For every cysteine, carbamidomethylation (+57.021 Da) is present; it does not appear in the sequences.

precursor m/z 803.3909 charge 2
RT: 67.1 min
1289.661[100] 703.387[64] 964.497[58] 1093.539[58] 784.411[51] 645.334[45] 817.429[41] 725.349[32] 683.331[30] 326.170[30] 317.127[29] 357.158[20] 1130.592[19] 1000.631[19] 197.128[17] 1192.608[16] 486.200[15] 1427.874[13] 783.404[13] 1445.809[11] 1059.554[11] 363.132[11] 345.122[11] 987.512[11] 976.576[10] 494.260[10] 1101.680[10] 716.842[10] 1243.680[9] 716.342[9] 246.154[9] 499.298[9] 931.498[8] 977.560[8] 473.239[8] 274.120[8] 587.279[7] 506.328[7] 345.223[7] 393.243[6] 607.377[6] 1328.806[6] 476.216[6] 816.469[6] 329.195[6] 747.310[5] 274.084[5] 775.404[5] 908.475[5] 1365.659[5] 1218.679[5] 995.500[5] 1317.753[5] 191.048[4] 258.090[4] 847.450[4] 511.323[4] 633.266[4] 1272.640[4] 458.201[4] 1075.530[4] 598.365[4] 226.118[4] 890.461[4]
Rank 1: (+43.01)-ICPVEFNPNFVAR
Certainty: almost certain
Not ruled out: none
PTMs: carbamylation on the N-terminus
Calculated monoisotopic mass: 1604.7769 Da
Share of listed intensity explained: 60%
Protein's organism: Homo sapiens
Stretches of unproven order: P8-F10, A12-R13
Fragment ions:
246.154 y2
345.223 y3
703.387 y6
817.429 y7
964.497 y8
1093.539 y9
1192.608 y10
1289.661 y11
645.334 y11(2+)
725.349 y12(2+)
317.127 b2
1075.530 y9-H2O
1272.640 y11-NH3
716.342 y12-H2O(2+)
716.842 y12-NH3(2+)
197.128 internal PV
258.090 internal CP
326.170 internal PVE
357.158 internal CPV
473.239 internal PVEF
486.200 internal CPVE
587.279 internal PVEFN

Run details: Source organism: Homo sapiens. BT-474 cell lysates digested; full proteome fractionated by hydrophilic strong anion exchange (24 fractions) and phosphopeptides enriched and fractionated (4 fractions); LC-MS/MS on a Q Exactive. Proteins were subjected to digestion with trypsin. The fragmentation method was HCD.